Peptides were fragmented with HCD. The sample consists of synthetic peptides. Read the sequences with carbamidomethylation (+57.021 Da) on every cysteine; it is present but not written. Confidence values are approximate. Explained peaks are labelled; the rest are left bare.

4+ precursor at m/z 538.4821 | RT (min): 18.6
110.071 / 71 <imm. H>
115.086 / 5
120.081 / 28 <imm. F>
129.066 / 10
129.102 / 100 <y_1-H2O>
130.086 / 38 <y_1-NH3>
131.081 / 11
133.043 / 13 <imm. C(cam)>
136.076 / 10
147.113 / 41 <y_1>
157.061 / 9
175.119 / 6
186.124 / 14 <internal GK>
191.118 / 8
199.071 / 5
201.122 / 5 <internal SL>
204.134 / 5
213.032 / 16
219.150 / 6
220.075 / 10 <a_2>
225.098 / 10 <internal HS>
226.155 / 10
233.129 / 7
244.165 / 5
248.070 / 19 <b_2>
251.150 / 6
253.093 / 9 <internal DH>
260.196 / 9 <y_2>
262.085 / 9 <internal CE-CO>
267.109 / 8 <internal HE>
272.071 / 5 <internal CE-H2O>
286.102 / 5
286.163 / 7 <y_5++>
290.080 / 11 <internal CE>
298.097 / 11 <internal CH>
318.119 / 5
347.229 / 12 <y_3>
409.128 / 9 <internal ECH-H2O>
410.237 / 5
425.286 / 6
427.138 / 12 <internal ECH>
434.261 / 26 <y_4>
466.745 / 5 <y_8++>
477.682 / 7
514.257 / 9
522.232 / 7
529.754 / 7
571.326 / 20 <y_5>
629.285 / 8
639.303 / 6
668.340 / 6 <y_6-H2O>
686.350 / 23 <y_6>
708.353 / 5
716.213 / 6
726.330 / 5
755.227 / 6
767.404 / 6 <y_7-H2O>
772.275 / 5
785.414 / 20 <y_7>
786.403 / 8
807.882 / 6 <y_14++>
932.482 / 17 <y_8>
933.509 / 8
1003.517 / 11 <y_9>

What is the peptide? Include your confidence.
SCECHECGKAFVDHSSLK
Confidence in the match: 0.99

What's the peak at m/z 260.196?
The peak at m/z 260.196 is y_2: the last 2 residues (LK), charge 1+.

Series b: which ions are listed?
b2.